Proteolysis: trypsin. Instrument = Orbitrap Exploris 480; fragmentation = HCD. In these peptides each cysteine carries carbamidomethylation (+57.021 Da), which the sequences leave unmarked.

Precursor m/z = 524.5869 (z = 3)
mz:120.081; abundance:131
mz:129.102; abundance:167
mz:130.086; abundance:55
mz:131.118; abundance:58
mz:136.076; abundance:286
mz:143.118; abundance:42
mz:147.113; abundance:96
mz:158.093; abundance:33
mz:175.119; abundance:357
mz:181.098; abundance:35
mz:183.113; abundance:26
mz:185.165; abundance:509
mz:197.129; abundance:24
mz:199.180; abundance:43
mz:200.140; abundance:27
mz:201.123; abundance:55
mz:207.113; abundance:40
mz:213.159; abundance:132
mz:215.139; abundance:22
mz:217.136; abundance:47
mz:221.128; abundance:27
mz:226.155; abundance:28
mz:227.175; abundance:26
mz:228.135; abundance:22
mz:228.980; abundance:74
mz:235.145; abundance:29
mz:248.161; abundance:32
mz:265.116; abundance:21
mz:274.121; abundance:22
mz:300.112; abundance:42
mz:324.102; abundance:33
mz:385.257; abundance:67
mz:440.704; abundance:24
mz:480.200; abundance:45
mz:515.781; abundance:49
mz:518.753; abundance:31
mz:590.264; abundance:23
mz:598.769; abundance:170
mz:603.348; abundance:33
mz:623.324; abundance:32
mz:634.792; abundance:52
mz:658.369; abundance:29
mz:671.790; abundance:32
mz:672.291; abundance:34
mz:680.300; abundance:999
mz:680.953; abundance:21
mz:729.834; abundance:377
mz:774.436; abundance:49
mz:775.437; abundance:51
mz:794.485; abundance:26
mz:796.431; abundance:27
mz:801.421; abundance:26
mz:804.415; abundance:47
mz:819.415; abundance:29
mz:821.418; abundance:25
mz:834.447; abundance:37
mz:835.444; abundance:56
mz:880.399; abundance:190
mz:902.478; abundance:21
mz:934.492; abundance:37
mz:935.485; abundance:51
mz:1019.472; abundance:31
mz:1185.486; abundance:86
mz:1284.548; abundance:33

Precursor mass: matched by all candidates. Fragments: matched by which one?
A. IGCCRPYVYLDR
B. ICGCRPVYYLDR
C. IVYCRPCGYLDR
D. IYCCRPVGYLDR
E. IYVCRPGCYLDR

Option C. The b and y ions that match come to 2 for A, 3 for B, 8 for C, 3 for D and 6 for E.

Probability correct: 0.99
Interpreted peaks:
Y immonium 136.076
y1-NH3 158.093
y1 175.119
a2 185.165
b2 213.159
int. YC 324.102
y7++ 440.704
int. YCR 480.200
y8++ 518.753
y9++ 598.769
y10-NH3++ 671.790
y10-NH3++ M+1 672.291
y10++ 680.300
y11++ 729.834
y7 880.399
y8-NH3 1019.472